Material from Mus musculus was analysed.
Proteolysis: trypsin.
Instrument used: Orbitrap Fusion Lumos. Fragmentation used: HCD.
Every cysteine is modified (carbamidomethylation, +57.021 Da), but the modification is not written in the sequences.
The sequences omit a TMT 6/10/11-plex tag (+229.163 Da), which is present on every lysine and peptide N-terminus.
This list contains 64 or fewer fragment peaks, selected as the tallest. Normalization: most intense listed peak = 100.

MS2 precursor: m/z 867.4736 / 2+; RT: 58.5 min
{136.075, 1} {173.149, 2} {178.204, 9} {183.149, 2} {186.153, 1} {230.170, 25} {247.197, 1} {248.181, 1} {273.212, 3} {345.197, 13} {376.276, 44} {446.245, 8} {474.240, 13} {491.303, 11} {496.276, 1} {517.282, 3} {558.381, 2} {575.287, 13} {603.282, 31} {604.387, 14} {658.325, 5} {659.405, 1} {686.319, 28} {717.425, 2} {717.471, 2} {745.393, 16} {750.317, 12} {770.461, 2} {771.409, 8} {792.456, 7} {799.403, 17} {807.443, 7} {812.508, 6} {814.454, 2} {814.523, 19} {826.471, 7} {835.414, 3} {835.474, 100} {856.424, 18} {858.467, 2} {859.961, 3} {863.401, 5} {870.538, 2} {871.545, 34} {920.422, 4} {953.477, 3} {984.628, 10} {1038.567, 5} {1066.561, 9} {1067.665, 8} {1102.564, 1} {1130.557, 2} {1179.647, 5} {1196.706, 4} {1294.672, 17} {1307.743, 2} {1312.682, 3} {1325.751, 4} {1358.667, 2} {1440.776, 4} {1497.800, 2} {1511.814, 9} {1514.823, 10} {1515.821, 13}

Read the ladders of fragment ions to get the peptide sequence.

A neutral mass of 1732.933 Da follows from the precursor at m/z 867.4736 with charge 2+.

y series from the C-terminal end, starting value H2O + H+ (19.018):
y1 376.276: +357.258 = K(+229.16)
y2 491.303: +115.027 = D
y3 604.387: +113.084 = L/I
y4 717.471: +113.084 = L/I
y5 814.523: +97.052 = P
y6 871.545: +57.022 = G
y7 984.628: +113.083 = L/I
Spacing between the final y ion and MH+: 749.31 = a stretch of undetermined residues

b series, read from the N-terminus, beginning at a proton (1.007):
b1 345.197: +344.190 = D with the terminal +229.16
b2 474.240: +129.043 = E
b3 603.282: +129.042 = E
b4 750.317: +147.035 = M(+15.99)
b5 863.401: +113.084 = L/I
b6 920.422: +57.021 = G
b8 1130.557: +210.135 = possibly L/I + P
b10 1358.667: +228.110 = possibly D + L/I, or E + V, or M + P
Last b ion to whole peptide (MH+, less water): 357.26 = K(+229.16)

The match is DEEM[Oxidation]IGPILDK (calculated mass 1732.932 Da). Note that the steps do not separate L from I.

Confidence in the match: confident
Annotation:
230.170: cleaved tag
345.197: b1
376.276: y1
446.245: a2
474.240: b2
491.303: y2
575.287: a3
603.282: b3
604.387: y3
686.319: b4-CH4SO
717.471: y4
750.317: b4
799.403: b5-CH4SO
814.523: y5
835.474: prec-CH4SO++
856.424: b6-CH4SO
858.467: prec-H2O++
863.401: b5
871.545: y6
920.422: b6
953.477: b7-CH4SO
984.628: y7
1066.561: b8-CH4SO
1067.665: y8-CH4SO
1102.564: a8
1130.557: b8
1179.647: b9-CH4SO
1196.706: y9-CH4SO
1294.672: b10-CH4SO
1325.751: y10-CH4SO
1358.667: b10